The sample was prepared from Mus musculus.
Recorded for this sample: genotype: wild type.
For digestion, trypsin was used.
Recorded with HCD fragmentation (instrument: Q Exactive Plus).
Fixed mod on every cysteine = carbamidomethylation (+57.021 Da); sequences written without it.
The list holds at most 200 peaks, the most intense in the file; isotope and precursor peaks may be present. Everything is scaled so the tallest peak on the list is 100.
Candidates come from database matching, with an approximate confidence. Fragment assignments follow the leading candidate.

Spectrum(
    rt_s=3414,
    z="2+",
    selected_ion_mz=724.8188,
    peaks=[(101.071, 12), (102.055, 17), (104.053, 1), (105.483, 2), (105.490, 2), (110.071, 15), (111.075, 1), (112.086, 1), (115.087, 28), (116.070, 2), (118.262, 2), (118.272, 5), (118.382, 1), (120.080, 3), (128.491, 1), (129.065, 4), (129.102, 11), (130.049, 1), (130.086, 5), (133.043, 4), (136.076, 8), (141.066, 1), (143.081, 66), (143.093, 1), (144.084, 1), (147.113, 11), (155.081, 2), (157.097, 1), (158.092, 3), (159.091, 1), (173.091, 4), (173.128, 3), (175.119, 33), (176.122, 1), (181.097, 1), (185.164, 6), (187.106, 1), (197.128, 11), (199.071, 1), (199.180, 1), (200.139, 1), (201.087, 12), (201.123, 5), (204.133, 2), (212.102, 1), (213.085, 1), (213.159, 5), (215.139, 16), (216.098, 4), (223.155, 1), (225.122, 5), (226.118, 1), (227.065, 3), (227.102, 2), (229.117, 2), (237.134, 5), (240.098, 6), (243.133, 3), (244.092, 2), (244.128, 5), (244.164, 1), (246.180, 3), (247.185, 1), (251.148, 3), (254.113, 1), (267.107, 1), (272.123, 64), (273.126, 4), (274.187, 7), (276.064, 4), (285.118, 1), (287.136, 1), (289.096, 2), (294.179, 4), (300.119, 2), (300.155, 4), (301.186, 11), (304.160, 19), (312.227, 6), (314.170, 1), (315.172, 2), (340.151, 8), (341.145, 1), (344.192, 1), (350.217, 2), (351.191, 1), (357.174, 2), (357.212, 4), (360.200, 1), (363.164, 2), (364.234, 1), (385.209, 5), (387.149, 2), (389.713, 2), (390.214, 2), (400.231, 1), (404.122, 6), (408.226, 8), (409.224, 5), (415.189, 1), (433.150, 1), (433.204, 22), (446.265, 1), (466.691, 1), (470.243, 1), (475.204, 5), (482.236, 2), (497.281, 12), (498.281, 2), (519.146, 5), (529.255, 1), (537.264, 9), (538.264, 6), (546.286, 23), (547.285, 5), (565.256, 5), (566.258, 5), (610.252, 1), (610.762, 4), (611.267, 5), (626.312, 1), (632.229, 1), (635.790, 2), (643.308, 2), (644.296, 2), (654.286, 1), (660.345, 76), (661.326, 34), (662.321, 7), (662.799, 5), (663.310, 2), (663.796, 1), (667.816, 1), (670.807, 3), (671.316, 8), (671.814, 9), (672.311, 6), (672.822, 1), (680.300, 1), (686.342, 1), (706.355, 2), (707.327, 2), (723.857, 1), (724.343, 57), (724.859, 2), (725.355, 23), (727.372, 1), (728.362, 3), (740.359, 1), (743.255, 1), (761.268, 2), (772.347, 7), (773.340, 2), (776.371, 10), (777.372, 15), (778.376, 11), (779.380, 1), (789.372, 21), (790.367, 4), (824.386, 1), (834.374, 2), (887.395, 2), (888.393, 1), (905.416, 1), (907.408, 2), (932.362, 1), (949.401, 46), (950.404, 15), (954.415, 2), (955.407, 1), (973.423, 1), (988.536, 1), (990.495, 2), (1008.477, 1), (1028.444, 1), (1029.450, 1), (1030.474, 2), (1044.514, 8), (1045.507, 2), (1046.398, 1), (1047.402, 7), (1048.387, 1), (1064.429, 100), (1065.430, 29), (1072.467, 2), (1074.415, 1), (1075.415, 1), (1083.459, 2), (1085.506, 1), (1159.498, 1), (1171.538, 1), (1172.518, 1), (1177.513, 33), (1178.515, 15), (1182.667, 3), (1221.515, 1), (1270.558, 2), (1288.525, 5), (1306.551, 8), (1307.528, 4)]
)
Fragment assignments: 175.119 y1, 304.160 y2, 433.204 y3, 546.286 y4, 789.372 y6, 949.401 y7, 475.204 y7(2+), 1064.429 y8, 1177.513 y9, 1306.551 y10, 143.081 b2, 272.123 b3, 385.209 b4, 158.092 y1-NH3, 287.136 y2-NH3, 415.189 y3-H2O, 529.255 y4-NH3, 643.308 y5-H2O, 772.347 y6-NH3, 466.691 y7-NH3(2+), 1047.402 y8-NH3, 1159.498 y9-H2O, 680.300 y11-H2O(2+), 254.113 b3-H2O, 115.087 a2, 244.128 a3, 357.212 a4, 173.091 int(AE-CO), 201.087 int(AE), 201.123 int(ID-CO), 215.139 int(EI-CO), 216.098 int(QD-CO), 225.122 int(EI-H2O), 229.117 int(ID), 243.133 int(EI), 244.092 int(QD), 276.064 int(DC), 289.096 int(CQ), 314.170 int(AEI), 357.174 int(QDI), 404.122 int(DCQ), 519.146 int(DCQD), 101.071 imm Q, 102.055 imm E, 112.086 imm R-NH3, 133.043 imm C(cam), 144.084 b2+i, 176.122 y1+i, 273.126 b3+i, 547.285 y4+i, 950.404 y7+i, 1065.430 y8+i, 1178.515 y9+i
First choice: AAEIDCQDIEER
Posterior probability: 99%
PTMs: only the fixed ones
Calculated monoisotopic mass: 1447.6249 Da
Explained intensity: 52%
Backbone bonds with an ion: 9 of 11
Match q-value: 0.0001
Source protein: Spectrin beta chain, erythrocytic (Sptb, P15508)
Taxon: Mus musculus
Measured neutral mass: 1447.623 Da